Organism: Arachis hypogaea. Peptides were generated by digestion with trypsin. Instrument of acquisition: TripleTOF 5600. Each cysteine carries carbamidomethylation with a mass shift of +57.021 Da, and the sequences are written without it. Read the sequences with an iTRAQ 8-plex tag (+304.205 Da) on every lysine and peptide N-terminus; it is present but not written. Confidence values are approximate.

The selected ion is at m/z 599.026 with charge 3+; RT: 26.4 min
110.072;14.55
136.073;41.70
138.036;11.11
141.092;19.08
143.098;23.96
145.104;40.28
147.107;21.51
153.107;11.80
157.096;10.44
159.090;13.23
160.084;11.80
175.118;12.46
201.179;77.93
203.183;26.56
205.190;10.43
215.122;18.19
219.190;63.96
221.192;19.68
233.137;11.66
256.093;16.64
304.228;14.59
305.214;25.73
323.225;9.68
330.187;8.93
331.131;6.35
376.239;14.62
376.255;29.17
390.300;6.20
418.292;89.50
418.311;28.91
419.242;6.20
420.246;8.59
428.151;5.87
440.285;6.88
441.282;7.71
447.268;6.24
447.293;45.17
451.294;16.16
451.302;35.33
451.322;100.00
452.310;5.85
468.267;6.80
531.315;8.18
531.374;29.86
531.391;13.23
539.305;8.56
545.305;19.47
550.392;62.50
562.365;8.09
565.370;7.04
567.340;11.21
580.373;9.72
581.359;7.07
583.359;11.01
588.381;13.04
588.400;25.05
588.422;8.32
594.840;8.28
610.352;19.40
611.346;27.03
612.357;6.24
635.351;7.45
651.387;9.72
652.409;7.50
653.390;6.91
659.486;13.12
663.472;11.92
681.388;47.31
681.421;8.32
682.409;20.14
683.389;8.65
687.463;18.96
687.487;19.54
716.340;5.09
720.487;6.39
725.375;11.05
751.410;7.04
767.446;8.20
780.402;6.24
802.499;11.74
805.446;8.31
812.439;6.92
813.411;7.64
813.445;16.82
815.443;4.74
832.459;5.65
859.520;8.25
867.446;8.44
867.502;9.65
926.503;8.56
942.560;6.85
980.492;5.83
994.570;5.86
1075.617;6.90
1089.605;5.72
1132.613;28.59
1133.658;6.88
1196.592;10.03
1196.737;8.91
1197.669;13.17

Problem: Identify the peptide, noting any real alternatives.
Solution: LIGVDGTDGIVK
Confidence: 99%

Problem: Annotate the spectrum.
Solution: 305.214 [intact tag]; 390.300 [a1]; 418.292 [b1]; 451.322 [y1]; 531.374 [b2]; 550.392 [y2]; 588.400 [b3]; 663.472 [y3]; 687.463 [b4]; 720.487 [y4]; 802.499 [b5]; 859.520 [b6]; 942.560 [b7-H2O]; 1132.613 [b9]

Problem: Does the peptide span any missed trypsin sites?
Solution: No missed cleavages.

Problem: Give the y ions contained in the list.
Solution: y1, y2, y3 and y4.

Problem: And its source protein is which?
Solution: Transcription elongation factor SPT5 (Ahy_A07g033903, A0A445CAI9), residues 1510 to 1521; number of other genes with the same peptide: 1.